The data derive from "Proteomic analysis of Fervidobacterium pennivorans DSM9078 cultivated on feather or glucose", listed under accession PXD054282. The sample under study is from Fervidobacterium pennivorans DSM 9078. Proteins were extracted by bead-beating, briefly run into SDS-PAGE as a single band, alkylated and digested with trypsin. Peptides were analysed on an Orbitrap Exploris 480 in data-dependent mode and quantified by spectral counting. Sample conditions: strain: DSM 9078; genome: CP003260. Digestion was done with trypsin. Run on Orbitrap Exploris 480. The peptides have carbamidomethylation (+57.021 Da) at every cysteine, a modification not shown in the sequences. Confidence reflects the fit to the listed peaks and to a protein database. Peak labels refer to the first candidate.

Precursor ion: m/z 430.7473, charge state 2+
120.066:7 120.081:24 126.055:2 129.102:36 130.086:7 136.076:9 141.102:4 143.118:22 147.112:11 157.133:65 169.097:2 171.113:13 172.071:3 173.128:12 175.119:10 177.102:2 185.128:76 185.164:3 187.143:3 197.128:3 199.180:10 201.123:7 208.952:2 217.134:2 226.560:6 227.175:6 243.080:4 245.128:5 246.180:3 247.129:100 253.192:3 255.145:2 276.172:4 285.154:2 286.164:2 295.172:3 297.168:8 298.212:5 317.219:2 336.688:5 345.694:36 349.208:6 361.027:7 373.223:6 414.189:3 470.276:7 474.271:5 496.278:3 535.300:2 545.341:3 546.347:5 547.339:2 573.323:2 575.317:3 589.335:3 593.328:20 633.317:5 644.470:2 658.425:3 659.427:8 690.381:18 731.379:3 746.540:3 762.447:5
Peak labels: y1 +T (120.066) | y3 +KT (349.208) | y4 +F (496.278) | y5 +P (593.328) | y5^2 (297.168) | y6 +P (690.381) | y6^2 (345.694) | b2 +VA (171.113) | y5-H2O (575.317) | y6-H2O^2 (336.688) | a2 (143.118) | int. PFK (373.223) | int. PPFK (470.276) | int. PFKT (474.271) | imm. F (120.081)
Peptide call: VAPPFKTT [very high, 98%]
PTMs: none; Formula: C41H65N9O11; Monoisotopic mass: 859.4804 Da; Error: -0.4 ppm; Explained intensity: 28%; Protein match: Protein RecA (recA, H9UDW4); Location: 252-259; Protein's organism: Fervidobacterium pennivorans; Precursor neutral mass: 859.480 Da